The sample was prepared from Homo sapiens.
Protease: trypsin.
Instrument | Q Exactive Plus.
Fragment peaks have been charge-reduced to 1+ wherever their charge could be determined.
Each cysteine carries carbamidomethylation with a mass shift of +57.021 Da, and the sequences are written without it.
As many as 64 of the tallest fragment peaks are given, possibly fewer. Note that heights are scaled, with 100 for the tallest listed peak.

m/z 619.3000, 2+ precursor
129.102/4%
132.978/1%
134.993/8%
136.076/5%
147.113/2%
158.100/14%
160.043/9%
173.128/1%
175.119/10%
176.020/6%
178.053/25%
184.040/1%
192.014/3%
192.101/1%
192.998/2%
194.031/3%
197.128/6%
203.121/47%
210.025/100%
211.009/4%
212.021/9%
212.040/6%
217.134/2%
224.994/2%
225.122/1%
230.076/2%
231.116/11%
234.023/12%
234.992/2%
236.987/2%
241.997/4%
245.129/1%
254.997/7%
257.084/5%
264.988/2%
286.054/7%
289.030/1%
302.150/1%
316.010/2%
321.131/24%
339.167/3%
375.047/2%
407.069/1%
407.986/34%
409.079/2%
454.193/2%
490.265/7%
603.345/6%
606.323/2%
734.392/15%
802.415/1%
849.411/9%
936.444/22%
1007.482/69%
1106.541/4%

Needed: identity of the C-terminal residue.
The residue is arginine (R).

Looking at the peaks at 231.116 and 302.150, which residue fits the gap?
Observed difference: 71.034. Matching residue: alanine (A). Residue mass: 71.037.

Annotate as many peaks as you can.
y1 = 175.12, y4 = 490.27, y5 = 603.35, y6 = 734.39, y7 = 849.41, y8 = 936.44, y9 = 1007.48, y10 = 1106.54, b2 = 231.12, b3 = 302.15, a2 = 203.12

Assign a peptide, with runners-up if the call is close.
MVASDMISLDR
Certainty: confident

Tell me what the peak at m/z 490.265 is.
m/z 490.265: y4, the last 4 residues (SLDR), charge 1+.

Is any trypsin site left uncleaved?
None.

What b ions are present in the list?
b2 and b3.